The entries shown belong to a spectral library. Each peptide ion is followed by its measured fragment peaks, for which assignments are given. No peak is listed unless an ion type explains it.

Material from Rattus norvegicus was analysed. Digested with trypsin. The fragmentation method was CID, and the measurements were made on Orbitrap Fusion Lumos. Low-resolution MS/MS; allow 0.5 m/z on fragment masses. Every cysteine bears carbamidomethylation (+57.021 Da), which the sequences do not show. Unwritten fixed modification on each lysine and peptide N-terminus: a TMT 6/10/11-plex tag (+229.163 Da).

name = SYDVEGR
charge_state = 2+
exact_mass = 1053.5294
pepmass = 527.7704
[158.13,3] = y1-NH3;[175.16,4] = y1;[215.18,6] = y2-NH3;[232.14,44] = y2;[361.18,3] = y3
[460.25,80] = y4;[461.27,3] = y4 isotope;[518.89,47] = parent-H2O(2+);[575.23,5] = y5;[595.28,100] = b3
[596.23,4] = b3 isotope;[694.33,18] = b4;[823.33,87] = b5;[824.21,6] = b5 isotope;[880.46,16] = b6
Estimated confidence: 99%